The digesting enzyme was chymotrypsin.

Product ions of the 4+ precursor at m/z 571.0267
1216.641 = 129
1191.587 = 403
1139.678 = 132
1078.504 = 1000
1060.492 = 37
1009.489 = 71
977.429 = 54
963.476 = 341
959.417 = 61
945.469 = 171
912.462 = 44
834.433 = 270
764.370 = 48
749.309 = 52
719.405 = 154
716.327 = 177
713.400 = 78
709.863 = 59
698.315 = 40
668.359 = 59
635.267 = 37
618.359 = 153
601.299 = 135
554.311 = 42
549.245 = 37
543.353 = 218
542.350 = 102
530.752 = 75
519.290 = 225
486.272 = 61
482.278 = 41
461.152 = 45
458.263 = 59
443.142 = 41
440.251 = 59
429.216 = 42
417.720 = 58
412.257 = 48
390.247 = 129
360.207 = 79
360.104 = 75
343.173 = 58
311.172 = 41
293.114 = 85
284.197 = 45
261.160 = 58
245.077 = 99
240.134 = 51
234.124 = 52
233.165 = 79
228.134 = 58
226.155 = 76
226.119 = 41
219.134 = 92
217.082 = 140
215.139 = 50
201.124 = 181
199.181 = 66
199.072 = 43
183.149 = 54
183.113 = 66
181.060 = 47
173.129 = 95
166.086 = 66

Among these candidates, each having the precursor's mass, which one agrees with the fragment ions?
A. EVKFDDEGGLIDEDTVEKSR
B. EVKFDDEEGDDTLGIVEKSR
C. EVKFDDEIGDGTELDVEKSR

A, sequence EVKFDDEGGLIDEDTVEKSR.

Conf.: 0.99
Peaks accounted for: y9 = 1078.50, y10 = 1191.59, y8 = 963.48, y7 = 834.43, y4 = 519.29, a2 = 201.12, b6-H2O = 716.33, y8-H2O = 945.47, y6 = 719.41, y5 = 618.36, int. DT = 217.08, b5-H2O = 601.30, y3 = 390.25, int. DE = 245.08, y6²⁺ = 360.21, int. DDE = 360.10, y9-H2O²⁺ = 530.75, b4-H2O = 486.27, b9-H2O = 959.42, int. TVEK = 458.26, y13²⁺ = 709.86, int. GGL = 228.13, y7²⁺ = 417.72, b9 = 977.43, int. DEDT = 461.15, int. GLI = 284.20, int. DT-H2O = 199.07, y9-H2O = 1060.49